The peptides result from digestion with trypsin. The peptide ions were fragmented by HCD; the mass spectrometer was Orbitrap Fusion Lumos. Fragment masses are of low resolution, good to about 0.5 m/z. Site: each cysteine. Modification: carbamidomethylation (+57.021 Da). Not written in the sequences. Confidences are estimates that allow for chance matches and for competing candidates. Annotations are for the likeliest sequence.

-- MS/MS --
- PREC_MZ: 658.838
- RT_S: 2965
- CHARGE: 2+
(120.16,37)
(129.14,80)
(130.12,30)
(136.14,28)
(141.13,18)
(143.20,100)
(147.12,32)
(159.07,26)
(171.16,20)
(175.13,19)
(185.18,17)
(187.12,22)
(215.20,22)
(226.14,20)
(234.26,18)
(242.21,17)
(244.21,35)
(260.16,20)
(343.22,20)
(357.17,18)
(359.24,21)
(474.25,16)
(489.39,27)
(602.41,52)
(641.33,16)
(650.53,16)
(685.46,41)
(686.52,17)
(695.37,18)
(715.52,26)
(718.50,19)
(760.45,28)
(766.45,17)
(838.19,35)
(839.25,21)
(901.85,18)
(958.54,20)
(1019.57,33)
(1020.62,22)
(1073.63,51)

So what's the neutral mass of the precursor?
1315.661 Da; that is (m/z − 1.00728) times 2.

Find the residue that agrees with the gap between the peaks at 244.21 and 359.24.
The match is aspartate (D): gap 115.03, residue mass 115.03.

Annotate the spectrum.
y1+ +K (147.12) | y2+ +L (260.16) | y4+ +ND (489.39) | y8+ (958.54) | y9+ +D (1073.63) | b3+ +GSV (244.21) | b4+ +D (359.24) | b5+ +D (474.25) | y1-H2O+ (129.14) | y2-H2O+ (242.21) | b3-H2O+ (226.14) | y5+ or b6+ (602.41) | y6+ or b7+ (715.52)

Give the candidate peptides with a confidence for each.
- GSVDDQIINDLK: 99%

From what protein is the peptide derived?
COMM domain-containing protein (A0A913WUE6), residues 8 to 19.

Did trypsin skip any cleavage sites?
No missed cleavages.

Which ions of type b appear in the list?
b3, b4 and b5.